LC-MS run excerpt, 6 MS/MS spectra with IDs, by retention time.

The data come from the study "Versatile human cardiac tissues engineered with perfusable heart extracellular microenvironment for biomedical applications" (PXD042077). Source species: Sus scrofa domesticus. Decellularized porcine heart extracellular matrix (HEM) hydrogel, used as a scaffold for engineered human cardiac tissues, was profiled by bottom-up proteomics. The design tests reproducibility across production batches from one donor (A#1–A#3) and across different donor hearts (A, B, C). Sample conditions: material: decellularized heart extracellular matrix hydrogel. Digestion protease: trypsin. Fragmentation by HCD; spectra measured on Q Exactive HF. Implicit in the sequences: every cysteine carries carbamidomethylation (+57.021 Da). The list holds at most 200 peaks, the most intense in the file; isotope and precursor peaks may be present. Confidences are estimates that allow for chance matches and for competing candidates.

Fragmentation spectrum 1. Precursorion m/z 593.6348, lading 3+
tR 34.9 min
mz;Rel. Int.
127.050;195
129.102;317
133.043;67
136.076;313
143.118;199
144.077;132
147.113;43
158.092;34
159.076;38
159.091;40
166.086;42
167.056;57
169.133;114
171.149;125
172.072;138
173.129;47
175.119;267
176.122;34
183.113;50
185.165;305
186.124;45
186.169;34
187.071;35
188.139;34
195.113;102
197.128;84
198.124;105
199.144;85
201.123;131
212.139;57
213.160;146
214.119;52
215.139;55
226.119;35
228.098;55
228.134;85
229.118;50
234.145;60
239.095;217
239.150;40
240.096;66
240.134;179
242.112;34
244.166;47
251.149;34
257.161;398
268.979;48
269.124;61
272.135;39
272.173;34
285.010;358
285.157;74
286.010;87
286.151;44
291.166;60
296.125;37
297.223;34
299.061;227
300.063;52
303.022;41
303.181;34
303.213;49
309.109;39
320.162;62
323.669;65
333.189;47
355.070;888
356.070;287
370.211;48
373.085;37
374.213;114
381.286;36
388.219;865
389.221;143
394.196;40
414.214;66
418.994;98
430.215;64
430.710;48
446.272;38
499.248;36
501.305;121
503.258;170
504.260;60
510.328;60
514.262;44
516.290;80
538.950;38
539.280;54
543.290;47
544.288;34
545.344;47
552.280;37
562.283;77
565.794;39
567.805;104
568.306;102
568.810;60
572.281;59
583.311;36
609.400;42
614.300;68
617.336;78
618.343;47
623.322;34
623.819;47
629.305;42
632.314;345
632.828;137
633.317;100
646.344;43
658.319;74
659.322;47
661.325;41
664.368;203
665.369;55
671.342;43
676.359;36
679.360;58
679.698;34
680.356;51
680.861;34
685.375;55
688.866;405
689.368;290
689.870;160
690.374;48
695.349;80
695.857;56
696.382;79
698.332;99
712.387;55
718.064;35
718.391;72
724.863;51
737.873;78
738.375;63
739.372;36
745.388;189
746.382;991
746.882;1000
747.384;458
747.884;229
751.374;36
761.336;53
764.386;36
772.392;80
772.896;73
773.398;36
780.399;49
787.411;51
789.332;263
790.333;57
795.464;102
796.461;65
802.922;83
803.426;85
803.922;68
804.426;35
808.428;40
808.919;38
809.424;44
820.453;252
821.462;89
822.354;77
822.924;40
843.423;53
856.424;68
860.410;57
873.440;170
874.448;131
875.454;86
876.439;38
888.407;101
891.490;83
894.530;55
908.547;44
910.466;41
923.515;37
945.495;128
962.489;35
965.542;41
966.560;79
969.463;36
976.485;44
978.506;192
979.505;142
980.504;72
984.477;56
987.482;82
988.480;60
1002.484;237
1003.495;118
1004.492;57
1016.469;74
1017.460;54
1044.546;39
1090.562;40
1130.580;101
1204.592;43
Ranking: {"YLHGTGCVAGVYLPGSK": "99%"}
PTMs: only the fixed ones
Calculated monoisotopic mass: 1777.8821 Da
Bond coverage: 14 of 16
What each peak is:
- 388.219: y4
- 129.102: y1-H2O
- 136.076: Imm-Y
- 789.332: b7
- 820.453: y8
- 664.368: y6
- 389.221: y4 M+1
- 501.305: y5
- 888.407: b8
- 821.462: y8 M+1
- 891.490: y9
- 1016.469: b10
- 133.043: Imm-C(cam)
- 414.214: b3
- 291.166: y3
- 234.145: y2
- 572.281: b5
- 790.333: b7 M+1
- 860.410: a8
- 665.369: y6 M+1
- 539.280: y16+++
- 761.336: a7
- 370.211: y4-H2O
- 147.113: y1
- 646.344: y6-H2O
- 629.305: b6
- 808.428: y16++
- 764.386: b15-H2O++
- 544.288: a5

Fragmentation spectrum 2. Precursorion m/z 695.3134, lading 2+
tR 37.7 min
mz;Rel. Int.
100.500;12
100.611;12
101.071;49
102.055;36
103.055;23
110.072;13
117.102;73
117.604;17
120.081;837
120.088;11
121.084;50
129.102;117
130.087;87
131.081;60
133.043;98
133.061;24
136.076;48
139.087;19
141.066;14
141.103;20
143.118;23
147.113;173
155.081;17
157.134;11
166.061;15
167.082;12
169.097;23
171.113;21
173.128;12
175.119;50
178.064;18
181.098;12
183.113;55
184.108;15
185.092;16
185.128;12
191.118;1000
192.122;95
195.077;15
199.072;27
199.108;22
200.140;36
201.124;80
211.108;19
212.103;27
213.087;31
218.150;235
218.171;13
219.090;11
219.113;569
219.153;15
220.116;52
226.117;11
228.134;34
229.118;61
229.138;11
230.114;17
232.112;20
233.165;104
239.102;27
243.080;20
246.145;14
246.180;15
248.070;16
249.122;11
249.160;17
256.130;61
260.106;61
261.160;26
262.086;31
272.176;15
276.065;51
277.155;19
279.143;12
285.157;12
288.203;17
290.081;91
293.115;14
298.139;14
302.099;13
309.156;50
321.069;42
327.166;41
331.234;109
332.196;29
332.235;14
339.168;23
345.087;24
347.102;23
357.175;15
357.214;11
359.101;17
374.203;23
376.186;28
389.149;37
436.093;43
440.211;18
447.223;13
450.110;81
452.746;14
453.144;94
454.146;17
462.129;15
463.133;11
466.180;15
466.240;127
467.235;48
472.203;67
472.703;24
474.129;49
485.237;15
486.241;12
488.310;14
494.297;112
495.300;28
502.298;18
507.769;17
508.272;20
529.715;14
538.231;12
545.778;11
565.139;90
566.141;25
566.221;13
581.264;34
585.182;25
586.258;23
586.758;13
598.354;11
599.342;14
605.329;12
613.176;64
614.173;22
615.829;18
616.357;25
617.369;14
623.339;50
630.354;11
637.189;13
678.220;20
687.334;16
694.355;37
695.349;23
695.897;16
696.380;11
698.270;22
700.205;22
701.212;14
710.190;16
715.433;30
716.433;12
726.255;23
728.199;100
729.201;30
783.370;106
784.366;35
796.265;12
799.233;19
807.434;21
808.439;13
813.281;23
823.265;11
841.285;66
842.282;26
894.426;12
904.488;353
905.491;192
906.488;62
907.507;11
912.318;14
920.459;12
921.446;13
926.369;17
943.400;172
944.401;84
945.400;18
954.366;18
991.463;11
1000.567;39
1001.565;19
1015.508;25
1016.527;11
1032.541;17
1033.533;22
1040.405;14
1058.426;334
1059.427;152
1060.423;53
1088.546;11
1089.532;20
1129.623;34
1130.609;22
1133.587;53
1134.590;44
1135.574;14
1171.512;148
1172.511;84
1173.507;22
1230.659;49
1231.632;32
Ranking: {"AFLDCCEYIAK": "99%"}
PTMs: only the fixed ones
Calculated monoisotopic mass: 1388.6105 Da
Bond coverage: 9 of 10
What each peak is:
- 191.118: a2
- 120.081: Imm-F
- 219.113: b2
- 1058.426: y8
- 218.150: y2
- 147.113: y1
- 943.400: y7
- 1059.427: y8 M+1
- 1171.512: y9
- 129.102: y1-H2O
- 494.297: y4
- 331.234: y3
- 783.370: y6
- 233.165: internal FL-CO
- 133.043: Imm-C(cam)
- 192.122: a2 M+1
- 453.144: internal CEY
- 290.081: internal CE
- 565.139: internal DCCE
- 130.087: y1-NH3
- 1172.511: y9 M+1
- 944.401: y7 M+1
- 450.110: internal CCE
- 201.124: y2-NH3
- 472.203: y7++
- 613.176: internal CCEY
- 229.118: internal LD
- 1060.423: y8 M+2
- 220.116: b2 M+1
- 276.065: internal DC
- 623.339: y5
- 121.084: Imm-F M+1
- 136.076: Imm-Y
- 436.093: internal DCC
- 321.069: internal CC
- 102.055: Imm-E
- 200.140: y2-H2O
- 262.086: internal CE-CO
- 332.196: b3
- 495.300: y4 M+1
- 376.186: internal FLD
- 261.160: internal FL
- 566.141: internal DCCE M+1
- 472.703: y7++ M+1
- 586.258: y9++
- 1173.507: y9 M+2
- 277.155: internal YI
- 945.400: y7 M+2
- 454.146: internal CEY M+1
- 926.369: y7-NH3
- 249.160: internal YI-CO
- 248.070: internal DC-CO
- 293.115: internal EY
- 529.715: y8++
- 332.235: y3 M+1
- 586.758: y9++ M+1
- 447.223: b4
- 605.329: y5-H2O
- 185.128: internal IA
- 157.134: internal IA-CO
Apparently also in the isolation window: VCEGDIVQLEVK [z=2] - y2 246.180, b2 260.106, b3 389.149, y4 488.310, y6 715.433, y9 1000.567

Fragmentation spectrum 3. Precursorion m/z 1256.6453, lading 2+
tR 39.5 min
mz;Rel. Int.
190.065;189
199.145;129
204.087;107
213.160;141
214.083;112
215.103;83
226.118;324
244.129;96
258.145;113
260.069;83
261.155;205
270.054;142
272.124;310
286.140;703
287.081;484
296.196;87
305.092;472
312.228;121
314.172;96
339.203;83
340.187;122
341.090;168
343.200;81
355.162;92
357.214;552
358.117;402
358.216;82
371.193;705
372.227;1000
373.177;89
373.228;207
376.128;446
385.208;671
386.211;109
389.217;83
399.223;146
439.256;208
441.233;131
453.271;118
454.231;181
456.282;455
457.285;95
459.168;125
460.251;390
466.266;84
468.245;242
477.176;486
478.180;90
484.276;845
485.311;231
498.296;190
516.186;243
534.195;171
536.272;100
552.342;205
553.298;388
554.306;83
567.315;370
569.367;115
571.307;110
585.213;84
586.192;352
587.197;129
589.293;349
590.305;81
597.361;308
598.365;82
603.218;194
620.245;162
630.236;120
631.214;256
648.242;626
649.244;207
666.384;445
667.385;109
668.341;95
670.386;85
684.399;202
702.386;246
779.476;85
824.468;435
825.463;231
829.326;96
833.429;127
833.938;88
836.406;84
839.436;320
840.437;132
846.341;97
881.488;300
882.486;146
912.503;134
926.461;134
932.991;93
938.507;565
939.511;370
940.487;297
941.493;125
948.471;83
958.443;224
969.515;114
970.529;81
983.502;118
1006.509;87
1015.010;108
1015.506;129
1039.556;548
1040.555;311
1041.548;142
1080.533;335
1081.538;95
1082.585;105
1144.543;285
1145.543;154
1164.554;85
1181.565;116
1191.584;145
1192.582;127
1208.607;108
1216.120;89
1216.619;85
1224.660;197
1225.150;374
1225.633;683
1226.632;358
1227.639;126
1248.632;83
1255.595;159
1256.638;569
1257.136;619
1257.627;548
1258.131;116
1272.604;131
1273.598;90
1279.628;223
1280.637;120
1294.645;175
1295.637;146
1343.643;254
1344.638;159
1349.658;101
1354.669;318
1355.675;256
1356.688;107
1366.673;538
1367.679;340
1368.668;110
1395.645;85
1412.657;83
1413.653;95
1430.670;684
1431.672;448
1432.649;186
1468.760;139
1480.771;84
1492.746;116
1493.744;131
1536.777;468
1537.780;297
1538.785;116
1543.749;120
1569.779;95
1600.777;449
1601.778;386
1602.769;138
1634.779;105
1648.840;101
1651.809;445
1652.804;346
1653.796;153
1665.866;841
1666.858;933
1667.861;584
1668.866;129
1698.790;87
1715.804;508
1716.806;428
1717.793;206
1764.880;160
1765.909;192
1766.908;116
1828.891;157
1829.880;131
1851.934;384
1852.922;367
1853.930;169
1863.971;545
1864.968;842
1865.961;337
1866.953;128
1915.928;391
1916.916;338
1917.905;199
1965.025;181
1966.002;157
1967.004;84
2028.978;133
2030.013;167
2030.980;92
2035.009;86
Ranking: {"IGDVVLSIDGISAQGM[Oxidation]THLEAQNK": "99%"}
PTMs: oxidation on M16
Calculated monoisotopic mass: 2511.2639 Da
Bond coverage: 19 of 23
Protein's organism: Sus scrofa
What each peak is:
- 484.276: b5
- 371.193: internal GDVV
- 286.140: b3
- 1430.670: y13
- 385.208: b4
- 1257.136: precursor++ M+1
- 1256.638: precursor++
- 357.214: a4
- 1366.673: y13-CH4SO
- 1715.804: y16
- 1536.777: y15-CH4SO
- 456.282: a5
- 1600.777: y15
- 1431.672: y13 M+1
- 1651.809: y16-CH4SO
- 666.384: b7-H2O
- 1716.806: y16 M+1
- 1915.928: y18
- 460.251: y4
- 1601.778: y15 M+1
- 589.293: y5
- 1652.804: y16-CH4SO M+1
- 1367.679: y13-CH4SO M+1
- 1916.916: y18 M+1
- 839.436: y7
- 272.124: internal GDV
- 597.361: b6
- 1537.780: y15-CH4SO M+1
- 940.487: y8
- 1144.543: y10
- 1343.643: y12
- 702.386: y6
- 261.155: y2
- 684.399: b7
- 1917.905: y18 M+2
- 1764.880: y17-CH4SO
- 1344.638: y12 M+1
- 1828.891: y17
- 1145.543: y10 M+1
- 1653.796: y16-CH4SO M+2
- 399.223: internal IDGI
- 1191.584: y23-NH3++
- 1602.769: y15 M+2
- 912.503: b9
- 2028.978: y19
- 840.437: y7 M+1
- 1272.604: y11
- 1829.880: y17 M+1
- 1015.506: y19++ M+1
- 941.493: y8 M+1
- 312.228: internal VVL
- 1543.749: y14
- 1538.785: y15-CH4SO M+2
- 569.367: a6
- 969.515: b10
- 258.145: a3
- 667.385: b7-H2O M+1
- 386.211: b4 M+1
- 1015.010: y19++
- 1208.607: y11-CH4SO
- 244.129: y2-NH3
- 314.172: internal DVV
- 1413.653: y13-NH3
- 457.285: a5 M+1
- 1273.598: y11 M+1
- 1698.790: y16-NH3
- 2035.009: b20-H2O
- 779.476: b8-H2O
- 466.266: b5-H2O
- 389.217: y3
- 1412.657: y13-H2O
- 598.365: b6 M+1
- 358.216: a4 M+1

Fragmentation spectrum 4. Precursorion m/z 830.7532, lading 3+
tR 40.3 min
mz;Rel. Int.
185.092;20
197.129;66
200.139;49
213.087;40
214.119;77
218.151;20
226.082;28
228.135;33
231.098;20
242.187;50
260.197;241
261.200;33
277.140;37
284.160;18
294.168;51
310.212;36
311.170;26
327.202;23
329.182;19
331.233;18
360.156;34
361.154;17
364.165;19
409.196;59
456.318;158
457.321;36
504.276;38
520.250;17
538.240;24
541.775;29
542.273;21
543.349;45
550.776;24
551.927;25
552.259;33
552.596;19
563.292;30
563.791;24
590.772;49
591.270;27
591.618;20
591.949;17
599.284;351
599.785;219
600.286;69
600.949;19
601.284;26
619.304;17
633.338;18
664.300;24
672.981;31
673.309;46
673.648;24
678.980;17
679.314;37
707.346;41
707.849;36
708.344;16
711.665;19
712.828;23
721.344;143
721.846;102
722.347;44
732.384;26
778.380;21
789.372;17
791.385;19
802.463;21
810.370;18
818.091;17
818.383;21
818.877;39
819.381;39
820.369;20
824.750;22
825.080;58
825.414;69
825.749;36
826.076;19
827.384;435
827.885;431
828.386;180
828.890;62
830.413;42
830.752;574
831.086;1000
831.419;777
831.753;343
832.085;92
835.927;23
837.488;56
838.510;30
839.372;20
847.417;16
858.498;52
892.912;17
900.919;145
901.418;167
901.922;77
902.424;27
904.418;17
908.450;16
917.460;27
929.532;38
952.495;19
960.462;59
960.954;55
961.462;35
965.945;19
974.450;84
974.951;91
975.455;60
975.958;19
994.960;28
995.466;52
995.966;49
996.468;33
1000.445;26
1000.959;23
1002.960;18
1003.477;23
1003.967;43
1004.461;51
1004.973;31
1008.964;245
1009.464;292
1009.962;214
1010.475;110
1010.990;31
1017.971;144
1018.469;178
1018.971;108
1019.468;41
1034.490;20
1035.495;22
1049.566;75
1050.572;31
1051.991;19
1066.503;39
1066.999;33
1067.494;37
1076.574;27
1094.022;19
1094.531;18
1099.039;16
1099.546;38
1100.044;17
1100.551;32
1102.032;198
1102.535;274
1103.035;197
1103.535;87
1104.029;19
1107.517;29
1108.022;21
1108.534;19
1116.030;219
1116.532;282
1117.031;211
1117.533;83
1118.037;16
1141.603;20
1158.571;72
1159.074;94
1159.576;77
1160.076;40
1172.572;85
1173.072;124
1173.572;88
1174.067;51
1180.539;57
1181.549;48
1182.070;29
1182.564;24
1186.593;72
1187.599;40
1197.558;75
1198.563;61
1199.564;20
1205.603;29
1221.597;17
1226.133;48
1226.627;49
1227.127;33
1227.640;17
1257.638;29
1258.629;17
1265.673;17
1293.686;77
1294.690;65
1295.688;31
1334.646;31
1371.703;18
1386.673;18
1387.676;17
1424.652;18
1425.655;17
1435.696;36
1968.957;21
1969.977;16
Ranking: {"HRDETSLSRDPFPDFFSPVLK": "99%"}
PTMs: none
Calculated monoisotopic mass: 2489.2339 Da
Bond coverage: 13 of 20
What each peak is:
- 831.086: precursor+++ M+1
- 831.419: precursor+++ M+2
- 830.752: precursor+++
- 827.384: b14++
- 827.885: b14++ M+1
- 599.284: b10++
- 831.753: precursor+++ M+3
- 1009.464: b17-H2O++ M+1
- 1116.532: b19++ M+1
- 1008.964: b17-H2O++
- 260.197: y2
- 599.785: b10++ M+1
- 1116.030: b19++
- 1009.962: b17-H2O++ M+2
- 1117.031: b19++ M+2
- 828.386: b14++ M+2
- 1018.469: b17++ M+1
- 901.418: b15++ M+1
- 456.318: y4
- 900.919: b15++
- 1017.971: b17++
- 721.344: b12++
- 1173.072: b20++ M+1
- 1018.971: b17++ M+2
- 721.846: b12++ M+1
- 974.951: b16++ M+1
- 1173.572: b20++ M+2
- 1172.572: b20++
- 974.450: b16++
- 1117.533: b19++ M+3
- 901.922: b15++ M+2
- 1293.686: y11
- 1049.566: y9
- 1197.558: b10
- 600.286: b10++ M+2
- 825.414: precursor-NH3+++ M+1
- 197.129: internal PV
- 1294.690: y11 M+1
- 828.890: b14++ M+3
- 1198.563: b10 M+1
- 975.455: b16++ M+2
- 409.196: b3
- 825.080: precursor-NH3+++
- 1180.539: b10-NH3
- 837.488: y7
- 294.168: b2
- 1174.067: b20++ M+3
- 242.187: y2-H2O
- 590.772: b10-NH3++
- 1181.549: b10-NH3 M+1
- 543.349: y5
- 722.347: b12++ M+2
- 1019.468: b17++ M+3
- 213.087: internal DP
- 818.877: b14-NH3++
- 1066.503: b18++
- 819.381: b14-NH3++ M+1
- 1099.546: y19++ M+1
- 277.140: b2-NH3
- 1067.494: b18++ M+2
- 825.749: precursor-NH3+++ M+2
- 310.212: internal PVL
- 457.321: y4 M+1
- 360.156: internal DPF
- 1066.999: b18++ M+1
- 261.200: y2 M+1
- 1100.551: y19++ M+3
- 1295.688: y11 M+2
- 1050.572: y9 M+1
- 541.775: b9++
- 1107.517: b19-NH3++
- 591.270: b10-NH3++ M+1
- 902.424: b15++ M+3
- 538.240: b4
- 712.828: b12-NH3++
- 824.750: precursor-H2O+++
- 1108.022: b19-NH3++ M+1
- 542.273: b9++ M+1
- 818.383: b14-H2O++
- 1199.564: b10 M+2
- 185.092: internal SP
- 231.098: internal ET
- 826.076: precursor-NH3+++ M+3
- 965.945: b16-NH3++
- 975.958: b16++ M+3
- 1424.652: b12-NH3
- 284.160: internal SPV
- 1100.044: y19++ M+2
- 1425.655: b12-NH3 M+1
- 1099.039: y19++

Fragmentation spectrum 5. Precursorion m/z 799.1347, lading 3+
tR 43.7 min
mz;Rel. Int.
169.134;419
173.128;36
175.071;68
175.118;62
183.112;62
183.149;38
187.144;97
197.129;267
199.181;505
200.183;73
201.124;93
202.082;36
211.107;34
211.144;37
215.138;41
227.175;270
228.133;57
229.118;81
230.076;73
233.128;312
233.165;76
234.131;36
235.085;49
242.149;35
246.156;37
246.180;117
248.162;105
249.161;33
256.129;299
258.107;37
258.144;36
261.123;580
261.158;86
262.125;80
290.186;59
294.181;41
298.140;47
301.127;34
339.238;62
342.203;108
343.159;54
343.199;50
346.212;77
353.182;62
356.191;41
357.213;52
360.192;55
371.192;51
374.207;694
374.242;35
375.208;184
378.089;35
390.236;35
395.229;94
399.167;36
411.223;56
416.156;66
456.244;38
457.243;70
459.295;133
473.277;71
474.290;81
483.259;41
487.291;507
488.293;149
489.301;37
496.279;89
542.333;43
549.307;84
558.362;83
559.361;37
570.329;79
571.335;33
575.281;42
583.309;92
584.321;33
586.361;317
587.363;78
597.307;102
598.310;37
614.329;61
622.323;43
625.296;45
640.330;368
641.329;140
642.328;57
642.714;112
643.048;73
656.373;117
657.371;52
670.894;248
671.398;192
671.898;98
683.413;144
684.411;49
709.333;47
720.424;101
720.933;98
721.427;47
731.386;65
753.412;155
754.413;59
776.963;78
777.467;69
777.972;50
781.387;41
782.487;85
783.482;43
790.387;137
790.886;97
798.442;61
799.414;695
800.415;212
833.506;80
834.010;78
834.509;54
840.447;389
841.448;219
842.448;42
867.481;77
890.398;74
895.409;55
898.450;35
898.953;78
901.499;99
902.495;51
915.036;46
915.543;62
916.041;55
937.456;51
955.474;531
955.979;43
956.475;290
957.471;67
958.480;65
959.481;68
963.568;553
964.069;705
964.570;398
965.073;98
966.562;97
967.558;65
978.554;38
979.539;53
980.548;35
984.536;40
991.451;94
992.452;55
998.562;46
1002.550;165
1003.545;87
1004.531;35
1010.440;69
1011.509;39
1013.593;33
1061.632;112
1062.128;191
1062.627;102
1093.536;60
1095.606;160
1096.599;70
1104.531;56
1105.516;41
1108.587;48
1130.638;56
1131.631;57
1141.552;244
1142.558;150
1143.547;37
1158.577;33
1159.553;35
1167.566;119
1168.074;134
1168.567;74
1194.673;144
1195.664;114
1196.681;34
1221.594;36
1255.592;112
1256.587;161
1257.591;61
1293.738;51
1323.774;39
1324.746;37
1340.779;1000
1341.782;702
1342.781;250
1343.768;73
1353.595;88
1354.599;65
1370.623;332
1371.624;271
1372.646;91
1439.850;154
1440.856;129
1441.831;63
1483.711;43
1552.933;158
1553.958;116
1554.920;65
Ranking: {"SSVPVPYIIVPLKTGLQEVEVK": "99%"}
PTMs: none
Calculated monoisotopic mass: 2394.3774 Da
Bond coverage: 15 of 21
What each peak is:
- 1340.779: y12
- 964.069: y17++ M+1
- 1341.782: y12 M+1
- 374.207: internal PYI
- 963.568: y17++
- 487.291: internal PYII
- 964.570: y17++ M+2
- 586.361: internal PYIIV
- 256.129: b3-H2O
- 1342.781: y12 M+2
- 670.894: y12++
- 671.398: y12++ M+1
- 1062.128: y19++ M+1
- 375.208: internal PYI M+1
- 1002.550: y9
- 1552.933: y14
- 1439.850: y13
- 488.293: internal PYII M+1
- 683.413: internal PVPYII
- 1440.856: y13 M+1
- 246.180: y2
- 1061.632: y19++
- 1062.627: y19++ M+2
- 720.424: y13++
- 901.499: y8
- 671.898: y12++ M+2
- 965.073: y17++ M+3
- 720.933: y13++ M+1
- 1003.545: y9 M+1
- 549.307: b6-H2O
- 474.290: y4
- 833.506: y15++
- 570.329: internal PVPYI
- 587.363: internal PYIIV M+1
- 834.010: y15++ M+1
- 776.963: y14++
- 473.277: internal VPYI
- 457.243: internal PVPY
- 777.467: y14++ M+1
- 175.071: b2
- 731.386: y6
- 353.182: b4-H2O
- 915.543: y16++ M+1
- 339.238: internal PLK
- 1130.638: y10
- 360.192: internal VPY
- 916.041: y16++ M+2
- 834.509: y15++ M+2
- 357.213: y3-H2O
- 902.495: y8 M+1
- 371.192: b4
- 343.199: a4
- 777.972: y14++ M+2
- 684.411: internal PVPYII M+1
- 915.036: y16++
- 294.181: internal PVP
- 984.536: y9-H2O
- 390.236: internal YII
- 571.335: internal PVPYI M+1
Apparently also in the isolation window: LLDNWDSLGSTFTK [z=2] - b2 227.175, y2 248.162, b3 342.203, y3 395.229, b4 456.244, y4 496.279, y5 583.309, y6 640.330, b5 642.328, y7 753.412, y8 840.447, y9 955.474, b8 957.471, y10 1141.552, y11 1255.592, y12 1370.623, y13 1483.711

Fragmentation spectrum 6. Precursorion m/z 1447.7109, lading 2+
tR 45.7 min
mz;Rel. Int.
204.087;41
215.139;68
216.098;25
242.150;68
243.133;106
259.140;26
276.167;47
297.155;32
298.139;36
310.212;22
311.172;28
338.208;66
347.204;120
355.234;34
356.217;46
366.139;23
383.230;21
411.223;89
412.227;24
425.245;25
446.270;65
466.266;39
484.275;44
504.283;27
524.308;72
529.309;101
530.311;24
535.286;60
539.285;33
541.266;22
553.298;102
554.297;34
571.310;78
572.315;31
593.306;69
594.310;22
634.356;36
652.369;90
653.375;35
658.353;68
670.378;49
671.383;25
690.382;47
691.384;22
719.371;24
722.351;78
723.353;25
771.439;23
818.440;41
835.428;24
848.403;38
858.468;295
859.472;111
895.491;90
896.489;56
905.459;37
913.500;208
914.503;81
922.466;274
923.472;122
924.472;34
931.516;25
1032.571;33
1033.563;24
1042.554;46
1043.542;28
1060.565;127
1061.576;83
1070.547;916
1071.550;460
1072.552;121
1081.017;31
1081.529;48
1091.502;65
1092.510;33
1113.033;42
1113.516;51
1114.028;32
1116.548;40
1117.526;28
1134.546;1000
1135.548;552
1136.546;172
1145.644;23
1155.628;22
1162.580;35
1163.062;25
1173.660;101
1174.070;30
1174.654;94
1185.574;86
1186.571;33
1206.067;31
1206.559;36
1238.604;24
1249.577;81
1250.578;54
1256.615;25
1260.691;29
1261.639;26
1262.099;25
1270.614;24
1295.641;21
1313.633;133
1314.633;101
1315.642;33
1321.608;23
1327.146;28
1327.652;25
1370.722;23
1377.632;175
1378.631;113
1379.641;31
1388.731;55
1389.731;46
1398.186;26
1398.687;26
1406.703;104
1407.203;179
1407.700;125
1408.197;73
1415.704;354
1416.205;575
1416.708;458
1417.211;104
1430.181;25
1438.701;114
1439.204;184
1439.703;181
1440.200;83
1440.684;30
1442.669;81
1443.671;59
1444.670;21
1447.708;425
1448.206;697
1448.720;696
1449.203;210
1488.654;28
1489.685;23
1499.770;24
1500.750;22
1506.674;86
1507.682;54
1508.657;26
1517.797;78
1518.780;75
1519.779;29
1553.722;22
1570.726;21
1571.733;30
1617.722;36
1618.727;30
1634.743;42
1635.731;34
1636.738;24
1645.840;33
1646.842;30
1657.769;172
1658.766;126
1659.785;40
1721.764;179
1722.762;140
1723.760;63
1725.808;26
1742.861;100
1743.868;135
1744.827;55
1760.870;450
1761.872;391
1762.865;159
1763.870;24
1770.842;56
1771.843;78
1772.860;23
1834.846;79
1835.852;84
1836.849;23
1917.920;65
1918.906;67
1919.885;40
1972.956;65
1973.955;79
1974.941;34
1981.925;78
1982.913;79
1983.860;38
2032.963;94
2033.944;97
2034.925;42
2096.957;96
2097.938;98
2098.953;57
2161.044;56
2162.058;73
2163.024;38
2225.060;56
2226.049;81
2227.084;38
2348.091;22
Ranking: {"ELIQSVKDFLSQEGADPDSIEM[Oxidation]VATR": "99%"}
PTMs: oxidation on M22
Calculated monoisotopic mass: 2893.4015 Da
Bond coverage: 21 of 25
What each peak is:
- 1134.546: y10
- 1070.547: y10-CH4SO
- 1448.206: precursor++ M+1
- 1416.205: precursor-CH4SO++ M+1
- 1135.548: y10 M+1
- 1071.550: y10-CH4SO M+1
- 1416.708: precursor-CH4SO++ M+2
- 1760.870: b16
- 1447.708: precursor++
- 1761.872: b16 M+1
- 1415.704: precursor-CH4SO++
- 858.468: y8-CH4SO
- 922.466: y8
- 913.500: b8
- 1439.204: precursor-H2O++ M+1
- 1439.703: precursor-H2O++ M+2
- 1721.764: y16
- 1377.632: y13
- 1136.546: y10 M+2
- 1657.769: y16-CH4SO
- 1762.865: b16 M+2
- 1722.762: y16 M+1
- 1743.868: b16-NH3
- 1313.633: y13-CH4SO
- 1060.565: b9
- 1658.766: y16-CH4SO M+1
- 923.472: y8 M+1
- 1072.552: y10-CH4SO M+2
- 347.204: y3
- 1438.701: precursor-H2O++
- 1378.631: y13 M+1
- 859.472: y8-CH4SO M+1
- 243.133: b2
- 1417.211: precursor-CH4SO++ M+3
- 553.298: b5-H2O
- 529.309: y5-CH4SO
- 1173.660: b10
- 1314.633: y13-CH4SO M+1
- 1742.861: b16-H2O
- 2096.957: y19
- 1174.654: b10 M+1
- 652.369: b6-H2O
- 895.491: b8-H2O
- 1185.574: y11-CH4SO
- 1506.674: y14
- 1835.852: y17 M+1
- 1061.576: b9 M+1
- 1440.200: precursor-H2O++ M+3
- 1442.669: y14-CH4SO
- 1249.577: y11
- 2226.049: y20 M+1
- 914.503: b8 M+1
- 1834.846: y17
- 1982.913: y18 M+1
- 1973.955: b18 M+1
- 1517.797: b13
- 1771.843: y17-CH4SO M+1
- 571.310: b5
- 1981.925: y18
- 722.351: y6
- 2162.058: y20-CH4SO M+1
- 593.306: y5
- 658.353: y6-CH4SO
- 242.150: internal IQ
- 215.139: a2
- 338.208: b3-H2O
- 446.270: y4
- 1972.956: b18
- 1917.920: y18-CH4SO
- 1723.760: y16 M+2
- 1443.671: y14-CH4SO M+1
- 2161.044: y20-CH4SO
- 2225.060: y20
- 896.489: b8-H2O M+1
- 1770.842: y17-CH4SO
- 1388.731: b12
- 1507.682: y14 M+1
- 1250.578: y11 M+1
- 670.378: b6
- 276.167: y2
- 1042.554: b9-H2O
- 356.217: b3
- 1389.731: b12 M+1
- 484.275: b4
- 1113.033: y20++
- 1634.743: y15
- 1116.548: y10-H2O
- 466.266: b4-H2O
- 1617.722: y15-NH3
- 1206.559: y22++ M+1
- 653.375: b6-H2O M+1
- 355.234: internal LIQ
- 924.472: y8 M+2
- 554.297: b5-H2O M+1
- 1315.642: y13-CH4SO M+2
- 1645.840: b15
- 1186.571: y11-CH4SO M+1
- 1032.571: a9
- 572.315: b5 M+1
- 1379.641: y13 M+2
- 1081.017: y20-CH4SO++
- 1206.067: y22++
- 1646.842: b15 M+1
- 1571.733: y15-CH4SO M+1
- 1174.070: y22-CH4SO++
- 1618.727: y15-NH3 M+1
- 1260.691: b11
- 1117.526: y10-NH3
- 1488.654: y14-H2O
- 1043.542: b9-NH3
- 504.283: internal KDFL
- 259.140: y2-NH3
- 671.383: b6 M+1
- 216.098: internal QS
- 723.353: y6 M+1
- 1256.615: y12-CH4SO
- 530.311: y5-CH4SO M+1
- 1763.870: b16 M+3
- 835.428: y7
- 1499.770: b13-H2O
- 1772.860: y17-CH4SO M+2
- 1370.722: b12-H2O
- 1836.849: y17 M+2
- 771.439: y7-CH4SO
- 1500.750: b13-NH3
- 1155.628: b10-H2O
- 594.310: y5 M+1
- 1570.726: y15-CH4SO
- 1444.670: y14-CH4SO M+2